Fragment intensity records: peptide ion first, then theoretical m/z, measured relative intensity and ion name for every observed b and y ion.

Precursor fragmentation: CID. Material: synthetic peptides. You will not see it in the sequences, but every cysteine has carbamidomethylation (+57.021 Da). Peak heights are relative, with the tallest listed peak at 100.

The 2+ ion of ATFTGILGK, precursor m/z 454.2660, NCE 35
* 173.092  24 b2
* 204.134  10 y2
* 317.218  10 y3
* 368.224  36 y7^2
* 418.747  6 y8^2
* 421.208  16 b4
* 430.302  3 y4
* 487.324  29 y5
* 588.372  29 y6
* 591.314  5 b6
* 704.398  6 b7
* 735.440  100 y7

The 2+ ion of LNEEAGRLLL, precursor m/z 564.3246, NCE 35
* 228.134  5 b2
* 245.186  3 y2
* 357.177  3 b3
* 358.270  1 y3
* 442.235  20 b8^2
* 450.761  2 y8^2
* 486.219  100 b4
* 498.777  56 b9^2
* 507.783  15 y9^2
* 514.371  1 y4
* 557.257  2 b5
* 571.393  8 y5
* 642.430  7 y6
* 770.379  5 b7
* 771.472  6 y7
* 883.463  12 b8
* 900.515  6 y8
* 996.547  6 b9
* 1014.558  1 y9

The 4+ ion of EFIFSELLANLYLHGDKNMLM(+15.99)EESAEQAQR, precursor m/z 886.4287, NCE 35
* 277.118  2 b2
* 303.178  6 y2
* 316.162  1 y5^2
* 374.215  11 y3
* 390.202  6 b3
* 395.196  3 y7^2
* 459.717  2 y8^2
* 502.273  21 y4
* 524.239  2 y9^2
* 537.271  4 b4
* 597.756  3 y10^2
* 599.270  1 y15^3
* 618.277  2 y16^3
* 624.303  3 b5
* 631.316  40 y5
* 654.298  2 y11^2
* 664.347  5 b17^3
* 701.658  6 y18^3
* 702.353  26 y6
* 719.819  7 y12^2
* 746.042  3 b19^3
* 753.345  8 b6
* 756.012  14 y19^3
* 776.840  6 y13^2
* 783.736  5 b20^3
* 789.385  42 y7
* 793.707  9 y20^3
* 831.721  35 y21^3
* 832.748  15 b21^3
* 840.888  10 y14^2
* 845.946  6 b14^2
* 855.400  67 y22^3
* 866.429  15 b7
* 874.456  7 b15^2
* 875.762  4 b22^3
* 893.095  5 y23^3
* 898.401  3 y15^2
* 918.428  22 y8
* 926.912  7 y16^2
* 930.790  64 y24^3
* 931.970  18 b16^2
* 947.787  4 b24^3
* 971.466  5 b25^3
* 973.804  51 y25^3
* 979.513  10 b8
* 995.441  11 y17^2
* 1002.815  63 y26^3
* 1014.481  7 b26^3
* 1047.470  24 y9
* 1050.551  8 b9
* 1051.983  100 y18^2
* 1053.039  99 b18^2
* 1057.167  16 b27^3
* 1080.846  55 b28^3
* 1089.532  49 y28^3
* 1118.559  16 b19^2
* 1123.532  15 b29^3
* 1133.515  3 y19^2
* 1138.555  4 y29^3
* 1164.594  5 b10
* 1175.101  19 b20^2
* 1190.057  4 y20^2
* 1194.505  7 y10
* 1247.078  4 y21^2
* 1248.619  17 b21^2
* 1277.678  4 b11
* 1307.590  1 y11
* 1313.140  4 b22^2
* 1377.661  14 b23^2
* 1395.681  2 y24^2
* 1421.177  2 b24^2
* 1456.696  3 b25^2
* 1521.217  3 b26^2
* 1577.253  2 y27^2

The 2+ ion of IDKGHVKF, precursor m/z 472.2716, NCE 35
* 166.086  6 y1
* 229.118  13 b2
* 276.150  8 b5^2
* 294.181  23 y2
* 357.213  5 b3
* 358.216  55 y6^2
* 389.732  100 b7^2
* 393.250  9 y3
* 414.235  1 b4
* 415.730  24 y7^2
* 551.294  20 b5
* 587.330  21 y5
* 650.362  31 b6
* 715.425  12 y6
* 778.457  13 b7
* 830.452  6 y7

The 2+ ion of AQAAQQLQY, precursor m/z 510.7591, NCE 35
* 182.081  50 y1
* 200.103  4 b2
* 271.140  10 b3
* 310.140  27 y2
* 342.177  18 b4
* 423.224  29 y3
* 470.236  57 b5
* 551.282  65 y4
* 598.294  40 b6
* 679.341  20 y5
* 711.378  41 b7
* 750.378  6 y6
* 821.415  4 y7
* 839.437  100 b8

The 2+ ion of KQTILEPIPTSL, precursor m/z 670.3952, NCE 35
* 219.134  2 y2
* 417.234  60 y4
* 471.293  4 b4
* 510.808  1 b9^2
* 530.318  1 y5
* 561.332  3 b10^2
* 584.377  18 b5
* 604.848  11 b11^2
* 627.371  24 y6
* 713.419  25 b6
* 756.414  16 y7
* 869.498  7 y8
* 923.556  100 b8
* 982.582  1 y9
* 1121.656  6 b10

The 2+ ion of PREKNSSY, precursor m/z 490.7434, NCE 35
* 182.081  49 y1
* 254.161  15 b2
* 256.153  5 b4^2
* 269.113  15 y2
* 313.174  9 b5^2
* 356.145  18 y3
* 364.167  4 y6^2
* 383.204  25 b3
* 400.206  100 b7^2
* 442.217  11 y7^2
* 470.188  18 y4
* 511.299  20 b4
* 598.283  7 y5
* 625.342  24 b5
* 712.374  16 b6
* 727.326  9 y6
* 799.406  49 b7
* 883.427  4 y7

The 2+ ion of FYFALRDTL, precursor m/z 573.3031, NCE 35
* 233.150  3 y2
* 311.139  39 b2
* 348.177  2 y3
* 399.719  3 b6^2
* 418.237  9 y7^2
* 457.232  3 b7^2
* 458.207  20 b3
* 499.769  8 y8^2
* 504.278  22 y4
* 507.756  44 b8^2
* 529.245  17 b4
* 617.362  26 y5
* 642.329  9 b5
* 688.399  38 y6
* 798.430  11 b6
* 835.467  100 y7
* 913.457  5 b7
* 998.531  2 y8
* 1014.504  8 b8

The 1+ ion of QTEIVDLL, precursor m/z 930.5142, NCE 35
* 359.156  3 b3
* 459.281  3 y4
* 472.240  16 b4
* 571.309  18 b5
* 572.365  4 y5
* 686.336  33 b6
* 701.408  5 y6
* 799.420  100 b7
* 802.456  1 y7